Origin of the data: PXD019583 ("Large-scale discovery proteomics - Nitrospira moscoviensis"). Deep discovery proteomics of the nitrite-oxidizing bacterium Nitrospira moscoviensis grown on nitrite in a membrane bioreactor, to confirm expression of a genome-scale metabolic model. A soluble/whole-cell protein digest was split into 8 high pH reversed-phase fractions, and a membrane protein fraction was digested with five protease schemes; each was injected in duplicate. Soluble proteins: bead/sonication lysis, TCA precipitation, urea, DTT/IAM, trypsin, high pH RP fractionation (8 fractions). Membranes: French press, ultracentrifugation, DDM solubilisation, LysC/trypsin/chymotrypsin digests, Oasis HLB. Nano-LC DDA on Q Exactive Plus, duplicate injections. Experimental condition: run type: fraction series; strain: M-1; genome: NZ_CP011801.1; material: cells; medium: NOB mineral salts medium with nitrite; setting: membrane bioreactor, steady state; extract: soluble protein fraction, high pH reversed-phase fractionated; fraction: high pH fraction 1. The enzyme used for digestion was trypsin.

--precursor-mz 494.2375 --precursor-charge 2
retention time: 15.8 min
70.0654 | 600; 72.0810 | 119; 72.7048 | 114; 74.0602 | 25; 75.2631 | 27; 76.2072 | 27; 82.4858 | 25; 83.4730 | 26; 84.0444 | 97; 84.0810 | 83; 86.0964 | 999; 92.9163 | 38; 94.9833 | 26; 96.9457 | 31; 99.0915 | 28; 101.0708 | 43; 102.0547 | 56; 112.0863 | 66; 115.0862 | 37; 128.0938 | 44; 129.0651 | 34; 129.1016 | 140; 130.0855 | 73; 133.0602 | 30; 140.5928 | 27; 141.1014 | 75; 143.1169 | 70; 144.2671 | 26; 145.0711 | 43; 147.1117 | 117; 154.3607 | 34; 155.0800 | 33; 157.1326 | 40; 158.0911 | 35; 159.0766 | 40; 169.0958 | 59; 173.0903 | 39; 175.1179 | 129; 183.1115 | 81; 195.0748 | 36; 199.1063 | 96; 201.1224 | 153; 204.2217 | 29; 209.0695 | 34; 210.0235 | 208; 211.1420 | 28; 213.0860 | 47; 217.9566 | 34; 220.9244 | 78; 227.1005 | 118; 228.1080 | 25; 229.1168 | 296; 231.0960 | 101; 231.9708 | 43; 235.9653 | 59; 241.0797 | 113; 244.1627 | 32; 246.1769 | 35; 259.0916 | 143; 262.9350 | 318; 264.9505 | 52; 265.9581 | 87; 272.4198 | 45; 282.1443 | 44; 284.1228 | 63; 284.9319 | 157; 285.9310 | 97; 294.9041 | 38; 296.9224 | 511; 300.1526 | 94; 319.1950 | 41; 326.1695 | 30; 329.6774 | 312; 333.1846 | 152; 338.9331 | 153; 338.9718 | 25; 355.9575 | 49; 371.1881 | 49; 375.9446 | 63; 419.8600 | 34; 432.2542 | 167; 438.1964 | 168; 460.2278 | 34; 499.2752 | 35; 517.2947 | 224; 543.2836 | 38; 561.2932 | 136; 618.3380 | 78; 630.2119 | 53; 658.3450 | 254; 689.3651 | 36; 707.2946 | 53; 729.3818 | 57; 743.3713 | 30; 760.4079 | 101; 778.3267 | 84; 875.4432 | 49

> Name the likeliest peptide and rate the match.
EEAPEVSAR
ID confidence: confident, 99%

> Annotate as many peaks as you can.
y1 175.12
y3 333.18
y4 432.25
y5 561.29
y6 658.35
y6 2+ 329.68
y7 729.38
b2 259.09
y1-NH3 158.09
y5-H2O 543.28
b2-H2O 241.08
a1 102.05
a2 231.10
PEV internal 326.17
immonium P 70.07
immonium V 72.08
immonium E-H2O 84.04
immonium R-NH3 112.09
Another precursor seems to contribute: LDAATPTTAK [z=2] - y1 147.11, b2 229.12, b3 300.15, y3 319.20, b4 371.19, y5 517.29, y6 618.34, y9 875.44